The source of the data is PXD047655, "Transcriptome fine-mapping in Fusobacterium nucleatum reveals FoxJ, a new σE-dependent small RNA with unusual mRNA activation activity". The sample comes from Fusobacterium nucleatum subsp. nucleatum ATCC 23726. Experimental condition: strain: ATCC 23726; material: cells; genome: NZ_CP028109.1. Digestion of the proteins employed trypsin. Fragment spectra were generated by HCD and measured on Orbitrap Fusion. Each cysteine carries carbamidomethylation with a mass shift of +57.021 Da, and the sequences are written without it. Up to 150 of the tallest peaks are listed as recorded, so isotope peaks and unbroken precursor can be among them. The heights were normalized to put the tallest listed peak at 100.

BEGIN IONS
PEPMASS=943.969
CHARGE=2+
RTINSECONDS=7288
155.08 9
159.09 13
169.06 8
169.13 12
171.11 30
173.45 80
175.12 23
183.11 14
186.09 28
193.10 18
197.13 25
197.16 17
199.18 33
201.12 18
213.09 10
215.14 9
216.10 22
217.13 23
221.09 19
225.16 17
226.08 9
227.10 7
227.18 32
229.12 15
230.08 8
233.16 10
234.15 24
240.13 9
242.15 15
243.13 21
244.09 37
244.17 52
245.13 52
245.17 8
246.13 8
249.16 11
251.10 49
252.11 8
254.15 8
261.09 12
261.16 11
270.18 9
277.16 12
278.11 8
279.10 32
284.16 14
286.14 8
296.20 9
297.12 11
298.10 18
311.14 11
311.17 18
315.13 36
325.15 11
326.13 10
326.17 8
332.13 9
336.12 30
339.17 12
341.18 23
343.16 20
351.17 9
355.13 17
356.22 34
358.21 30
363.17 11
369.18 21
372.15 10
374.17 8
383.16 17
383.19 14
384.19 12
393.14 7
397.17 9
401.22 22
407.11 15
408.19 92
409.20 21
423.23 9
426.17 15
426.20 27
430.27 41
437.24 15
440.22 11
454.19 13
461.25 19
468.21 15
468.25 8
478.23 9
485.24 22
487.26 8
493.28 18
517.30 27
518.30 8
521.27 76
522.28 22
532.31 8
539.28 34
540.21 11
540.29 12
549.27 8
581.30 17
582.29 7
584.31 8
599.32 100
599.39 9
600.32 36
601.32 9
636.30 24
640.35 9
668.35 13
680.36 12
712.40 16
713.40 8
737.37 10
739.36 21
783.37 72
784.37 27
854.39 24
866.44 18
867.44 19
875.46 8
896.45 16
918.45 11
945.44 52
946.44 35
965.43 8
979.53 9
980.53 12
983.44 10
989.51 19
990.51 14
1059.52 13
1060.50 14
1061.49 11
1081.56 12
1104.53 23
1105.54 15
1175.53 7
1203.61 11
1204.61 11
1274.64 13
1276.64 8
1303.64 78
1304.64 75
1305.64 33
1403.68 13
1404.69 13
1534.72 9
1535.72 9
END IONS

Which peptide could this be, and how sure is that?
GLANEVPFYIFDYNPK
Confidence: 0.99
Next best: none

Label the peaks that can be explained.
- 408.19: int(PFY)
- 1303.64: y(10)
- 521.27: y(4)
- 1304.64: y(10) 13C
- 783.37: y(6)
- 244.17: y(2)
- 315.13: int(ANE)
- 1305.64: y(10) 13C2
- 358.21: y(3)
- 171.11: b(2)
- 784.37: y(6) 13C
- 636.30: y(5)
- 341.18: y(3)-NH3
- 485.24: b(5)
- 522.28: y(4) 13C
- 409.20: int(PFY) 13C
- 343.16: int(NEV)
- 896.45: y(7)
- 242.15: b(3)
- 426.17: int(FDY)
- 468.21: b(5)-NH3
- 668.35: int(PFYIF)
- 1059.52: y(8)
- 339.17: b(4)-NH3
- 440.22: int(NEVP)
- 325.15: int(NEV-H2O)
- 540.21: int(FDYN)
- 297.12: int(ANE-H2O)
- 245.17: y(2) 13C
- 326.17: int(EVP)
- 584.31: b(6)
- 393.14: int(DYN)

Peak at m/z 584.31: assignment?
m/z 584.31 represents b(6), namely the first 6 residues (GLANEV), charge 1+.

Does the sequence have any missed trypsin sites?
It has none.